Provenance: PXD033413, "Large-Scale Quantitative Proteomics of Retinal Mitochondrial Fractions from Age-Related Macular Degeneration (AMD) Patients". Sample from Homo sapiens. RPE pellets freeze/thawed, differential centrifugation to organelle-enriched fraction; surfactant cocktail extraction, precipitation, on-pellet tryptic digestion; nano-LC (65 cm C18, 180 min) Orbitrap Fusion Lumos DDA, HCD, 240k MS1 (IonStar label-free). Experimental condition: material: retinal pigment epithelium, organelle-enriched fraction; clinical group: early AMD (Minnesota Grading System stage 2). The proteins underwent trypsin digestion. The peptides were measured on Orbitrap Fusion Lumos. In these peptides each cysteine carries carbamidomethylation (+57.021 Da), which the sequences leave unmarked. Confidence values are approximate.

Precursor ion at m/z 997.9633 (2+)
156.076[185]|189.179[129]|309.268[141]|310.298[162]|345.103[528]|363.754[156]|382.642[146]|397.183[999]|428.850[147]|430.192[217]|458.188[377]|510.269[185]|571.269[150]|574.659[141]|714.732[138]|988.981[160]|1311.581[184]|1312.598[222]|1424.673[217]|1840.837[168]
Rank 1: DDGGIIICEAQNQALPSGH (0.90)
Modifications: only the fixed ones; Molecular formula: C82H131N25O31S; Error: -2.2 ppm; From protein: Cell adhesion molecule 4 (CADM4, Q8NFZ8); Location: 192-210; Neutral mass: 1993.912 Da; Cleavage: one end was not made by the enzyme
Explained peaks:
156.076[185] y1|189.179[129] ?|309.268[141] ?|310.298[162] ?|345.103[528] b4|363.754[156] ?|382.642[146] ?|397.183[999] y4|428.850[147] ?|430.192[217] a5|458.188[377] b5|510.269[185] y5|571.269[150] b6|574.659[141] ?|714.732[138] ?|988.981[160] ?|1311.581[184] y12|1312.598[222] ?|1424.673[217] y13|1840.837[168] ?